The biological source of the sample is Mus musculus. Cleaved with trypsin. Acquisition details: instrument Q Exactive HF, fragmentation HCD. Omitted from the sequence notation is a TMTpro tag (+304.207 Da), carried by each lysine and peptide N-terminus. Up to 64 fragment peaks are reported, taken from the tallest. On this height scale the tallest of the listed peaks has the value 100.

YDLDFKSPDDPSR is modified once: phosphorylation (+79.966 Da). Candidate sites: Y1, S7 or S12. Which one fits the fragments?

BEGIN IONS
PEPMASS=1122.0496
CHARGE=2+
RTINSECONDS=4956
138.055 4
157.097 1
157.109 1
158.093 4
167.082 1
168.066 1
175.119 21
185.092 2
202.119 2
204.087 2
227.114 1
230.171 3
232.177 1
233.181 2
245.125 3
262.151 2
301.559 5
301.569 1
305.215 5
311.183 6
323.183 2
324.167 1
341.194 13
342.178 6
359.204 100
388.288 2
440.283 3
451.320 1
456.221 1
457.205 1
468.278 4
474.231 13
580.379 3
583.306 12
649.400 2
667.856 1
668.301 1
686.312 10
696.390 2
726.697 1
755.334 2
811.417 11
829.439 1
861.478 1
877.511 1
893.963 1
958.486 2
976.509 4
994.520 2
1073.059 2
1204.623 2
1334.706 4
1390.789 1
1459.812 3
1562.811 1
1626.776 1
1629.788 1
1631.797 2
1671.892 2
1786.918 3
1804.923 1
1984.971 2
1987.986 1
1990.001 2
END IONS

Checked against y3 at 359.204, y4 at 474.231 and y6 at 686.312: S7 fits, no fit for S12. The ion evidence from b1 at 468.278, b2 at 583.306 and b4 at 811.417 matches a modified S7 and not a modification on Y1. The site is S7, and the peptide is written YDLDFKS(+79.97)PDDPSR.

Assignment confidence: confident
Annotated peaks: y3 = 359.20, y1 = 175.12, y4 = 474.23, y3-H2O = 341.19, b2 = 583.31, b4 = 811.42, y6 = 686.31, y3-NH3 = 342.18, intact tag = 305.22, y9-H3PO4 = 1334.71, b1 = 468.28, y1-NH3 = 158.09, a1 = 440.28, y2-NH3 = 245.13, FK internal = 580.38, b10-H3PO4 = 1786.92, b7-H3PO4 = 1459.81, b5 = 958.49, p-H3PO4²⁺ = 1073.06, b3 = 696.39, y7-H3PO4 = 755.33, PS internal = 185.09, y2 = 262.15, b9-H3PO4 = 1671.89, b6 = 1390.79, y4-NH3 = 457.21, PS-CO internal = 157.10, y9-H3PO4²⁺ = 667.86, y4-H2O = 456.22, y6-H2O = 668.30, PS-H2O internal = 167.08, b10-H3PO4²⁺ = 893.96, y11-H3PO4 = 1562.81, y1-H2O = 157.11